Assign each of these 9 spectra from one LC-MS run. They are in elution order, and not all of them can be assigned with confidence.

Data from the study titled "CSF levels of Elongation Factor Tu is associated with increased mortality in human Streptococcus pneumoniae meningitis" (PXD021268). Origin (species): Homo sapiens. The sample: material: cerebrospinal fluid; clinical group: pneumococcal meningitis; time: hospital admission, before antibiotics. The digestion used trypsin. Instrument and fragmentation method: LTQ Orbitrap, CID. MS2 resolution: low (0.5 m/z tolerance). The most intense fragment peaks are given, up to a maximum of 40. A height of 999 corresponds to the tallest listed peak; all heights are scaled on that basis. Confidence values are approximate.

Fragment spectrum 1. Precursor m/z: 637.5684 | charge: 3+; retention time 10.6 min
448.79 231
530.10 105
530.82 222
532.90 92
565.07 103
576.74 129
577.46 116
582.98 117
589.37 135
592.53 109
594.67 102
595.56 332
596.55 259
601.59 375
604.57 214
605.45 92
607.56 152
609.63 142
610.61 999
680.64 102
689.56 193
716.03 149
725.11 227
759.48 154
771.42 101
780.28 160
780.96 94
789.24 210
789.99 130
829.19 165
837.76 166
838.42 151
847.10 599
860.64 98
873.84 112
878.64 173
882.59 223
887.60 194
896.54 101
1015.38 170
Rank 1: M(+15.99)ADEAGSEADHEGTHSTK plus a sodium ion in place of a proton (+21.982 Da), site not determined - possible
Annotated peaks: 759.48 y7; 896.54 y8; 689.56 y13²⁺; 725.11 y14²⁺; 847.10 y16²⁺; 882.59 y17²⁺; 829.19 b8; 1015.38 b10; 576.74 b11²⁺; 789.24 y15²⁺ or b15²⁺

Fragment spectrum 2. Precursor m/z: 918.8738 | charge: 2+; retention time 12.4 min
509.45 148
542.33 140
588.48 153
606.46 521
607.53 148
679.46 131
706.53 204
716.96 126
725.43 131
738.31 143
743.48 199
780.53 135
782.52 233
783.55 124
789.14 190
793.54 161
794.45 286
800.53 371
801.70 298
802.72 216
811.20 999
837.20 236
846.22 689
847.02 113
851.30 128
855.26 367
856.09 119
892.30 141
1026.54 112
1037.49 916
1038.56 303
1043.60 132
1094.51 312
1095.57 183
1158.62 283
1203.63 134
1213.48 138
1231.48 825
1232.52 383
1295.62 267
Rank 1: TDTSHHDQDH(+57.02)PTFNK - likely
Annotated peaks: 509.45 y4; 606.46 y5; 800.53 y6; 1043.60 y8; 1158.62 y9; 1295.62 y10; 716.96 y11²⁺; 811.20 y13²⁺; 542.33 b5; 679.46 b6; 794.45 b7; 1037.49 b9; 1231.48 b10; 789.14 b13²⁺; 846.22 b14²⁺; 588.48 y5-H2O; 782.52 y6-H2O; 1026.54 y8-NH3; 1213.48 b10-H2O; 1203.63 a10; 607.53 y5 M+1; 783.55 y6-H2O M+1; 1038.56 b9 M+1; 1232.52 b10 M+1

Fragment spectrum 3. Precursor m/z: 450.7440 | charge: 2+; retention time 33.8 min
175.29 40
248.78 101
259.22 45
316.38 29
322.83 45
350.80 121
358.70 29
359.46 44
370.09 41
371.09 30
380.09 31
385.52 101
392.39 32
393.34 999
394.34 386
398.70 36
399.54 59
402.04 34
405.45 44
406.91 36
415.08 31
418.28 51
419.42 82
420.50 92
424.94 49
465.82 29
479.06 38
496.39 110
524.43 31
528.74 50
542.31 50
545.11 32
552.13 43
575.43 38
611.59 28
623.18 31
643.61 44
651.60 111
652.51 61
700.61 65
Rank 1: LSGFHALR - confident
Modified residues: none
Annotated peaks: 175.29 y1; 359.46 y3; 496.39 y4; 248.78 y4²⁺; 643.61 y5; 700.61 y6; 350.80 y6²⁺; 405.45 b4; 385.52 y7-H2O²⁺; 524.43 b5-H2O

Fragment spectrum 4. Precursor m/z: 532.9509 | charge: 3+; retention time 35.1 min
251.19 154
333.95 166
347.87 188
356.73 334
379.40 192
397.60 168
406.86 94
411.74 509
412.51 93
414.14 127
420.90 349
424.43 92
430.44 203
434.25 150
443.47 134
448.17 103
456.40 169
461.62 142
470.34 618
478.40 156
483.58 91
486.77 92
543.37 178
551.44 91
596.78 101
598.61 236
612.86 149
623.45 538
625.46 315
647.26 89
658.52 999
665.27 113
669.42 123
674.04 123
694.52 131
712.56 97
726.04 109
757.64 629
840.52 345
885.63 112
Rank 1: LHPNYSQVDIGLIK - confident
Modified residues: none; Protein match: Haptoglobin (HP, P00738)
Annotated peaks: 430.44 y4; 543.37 y5; 658.52 y6; 757.64 y7; 379.40 y7²⁺; 885.63 y8; 443.47 y8²⁺; 486.77 y9²⁺; 674.04 y12²⁺; 251.19 b2; 712.56 b6; 356.73 b6²⁺; 840.52 b7; 420.90 b7²⁺; 470.34 b8²⁺; 612.86 b11²⁺; 669.42 b12²⁺; 726.04 b13²⁺; 694.52 b6-H2O; 625.46 b5 or y11²⁺

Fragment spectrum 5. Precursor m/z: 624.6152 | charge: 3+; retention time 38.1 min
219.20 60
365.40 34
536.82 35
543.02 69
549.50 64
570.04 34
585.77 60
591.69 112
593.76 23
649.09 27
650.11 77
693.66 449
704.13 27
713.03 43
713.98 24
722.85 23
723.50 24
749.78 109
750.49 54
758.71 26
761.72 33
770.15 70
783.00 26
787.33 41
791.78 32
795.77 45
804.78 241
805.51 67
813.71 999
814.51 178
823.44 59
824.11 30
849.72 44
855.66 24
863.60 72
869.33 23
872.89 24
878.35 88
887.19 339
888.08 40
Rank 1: VFSNGADLSGVTEEAPLK plus a potassium ion in place of a proton (+37.956 Da), site not determined - possible
Annotated peaks: 787.33 y7; 713.03 y14²⁺; 813.71 y16²⁺; 887.19 y17²⁺; 593.76 b12²⁺; 722.85 b14²⁺; 219.20 a2; 749.78 b15-H2O²⁺ or b15-NH3²⁺; 804.78 y16-H2O²⁺ or y16-NH3²⁺; 878.35 y17-NH3²⁺ or y17-H2O²⁺

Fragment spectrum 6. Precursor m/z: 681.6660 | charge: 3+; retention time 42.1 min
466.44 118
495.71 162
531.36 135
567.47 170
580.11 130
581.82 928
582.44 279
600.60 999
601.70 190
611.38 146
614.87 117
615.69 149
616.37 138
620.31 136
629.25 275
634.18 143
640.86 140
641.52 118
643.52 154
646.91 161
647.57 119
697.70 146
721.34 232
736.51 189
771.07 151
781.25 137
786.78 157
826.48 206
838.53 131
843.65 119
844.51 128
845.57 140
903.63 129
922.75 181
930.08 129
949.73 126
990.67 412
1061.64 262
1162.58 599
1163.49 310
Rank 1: no reliable match

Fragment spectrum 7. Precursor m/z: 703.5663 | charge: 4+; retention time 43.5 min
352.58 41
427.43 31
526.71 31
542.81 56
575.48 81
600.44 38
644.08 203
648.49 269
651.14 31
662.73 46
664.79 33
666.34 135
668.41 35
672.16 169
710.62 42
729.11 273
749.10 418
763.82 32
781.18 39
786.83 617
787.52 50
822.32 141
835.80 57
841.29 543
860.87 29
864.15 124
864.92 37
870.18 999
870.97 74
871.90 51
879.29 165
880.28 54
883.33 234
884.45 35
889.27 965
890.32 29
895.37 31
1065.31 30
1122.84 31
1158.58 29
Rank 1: FGSYLDDEKNWGLSFYADKPETTK - confident
Modified residues: none; Protein match: Alpha-1-acid glycoprotein 2 (ORM2, P19652)
Annotated peaks: 575.48 y5; 600.44 y10²⁺; 644.08 y11²⁺; 729.11 y13²⁺; 822.32 y14²⁺; 879.29 y15²⁺; 672.16 y17³⁺; 1065.31 y18²⁺; 1122.84 y19²⁺; 749.10 y19³⁺; 786.83 y20³⁺; 1158.58 b20-H2O²⁺; 870.18 y22³⁺ or y15-H2O²⁺; 889.27 y8 or b23³⁺

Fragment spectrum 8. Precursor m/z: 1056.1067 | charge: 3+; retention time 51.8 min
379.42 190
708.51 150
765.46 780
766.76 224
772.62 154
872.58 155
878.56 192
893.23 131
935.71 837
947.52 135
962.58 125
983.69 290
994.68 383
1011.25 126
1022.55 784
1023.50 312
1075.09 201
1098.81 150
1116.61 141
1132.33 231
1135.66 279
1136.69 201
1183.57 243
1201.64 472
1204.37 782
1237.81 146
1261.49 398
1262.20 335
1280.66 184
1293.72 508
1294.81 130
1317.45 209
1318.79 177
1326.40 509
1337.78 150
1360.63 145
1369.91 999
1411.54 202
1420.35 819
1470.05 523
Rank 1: EVVTSEDGSDC(+57.02)PEAM(+15.99)DLGTLSGIGTLDGFR and a sodium ion in place of a proton (+21.982 Da), position not fixed by the fragments - probable
Protein match: Fibrinogen alpha chain (FGA, P02671)
Annotated peaks: 708.51 y6; 765.46 y7; 878.56 y8; 935.71 y9; 1022.55 y10; 1135.66 y11; 1293.72 y13; 772.62 y15²⁺; 994.68 y19²⁺; 1132.33 y21²⁺; 1204.37 y23²⁺; 1261.49 y24²⁺; 1326.40 y25²⁺; 1369.91 y26²⁺; 1420.35 y27²⁺; 1470.05 y28²⁺; 1116.61 b21²⁺; 1201.64 b23²⁺; 1280.66 b25²⁺; 1360.63 y26-H2O²⁺; 872.58 y17-H2O²⁺ or b16-NH3²⁺; 1023.50 y10 M+1; 1136.69 y11 M+1; 1294.81 y13 M+1

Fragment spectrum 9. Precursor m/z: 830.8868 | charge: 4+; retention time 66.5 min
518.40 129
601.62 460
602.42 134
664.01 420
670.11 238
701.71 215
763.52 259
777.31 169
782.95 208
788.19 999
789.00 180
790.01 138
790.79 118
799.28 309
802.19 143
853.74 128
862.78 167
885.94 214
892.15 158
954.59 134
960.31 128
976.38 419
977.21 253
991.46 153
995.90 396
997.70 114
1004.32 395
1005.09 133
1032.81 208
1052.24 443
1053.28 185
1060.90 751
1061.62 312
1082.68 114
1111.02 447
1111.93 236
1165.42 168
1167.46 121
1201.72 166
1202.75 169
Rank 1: QDSLSSQNQLGVLPLSWDIPELVNMGQWK with a potassium ion in place of a proton (+37.956 Da); the site is not settled - possible
Annotated peaks: 518.40 y4; 763.52 y6; 1201.72 y10; 601.62 y10²⁺; 976.38 y16²⁺; 1032.81 y17²⁺; 1111.02 y19²⁺; 1167.46 y20²⁺; 1004.32 b18²⁺; 1060.90 b19²⁺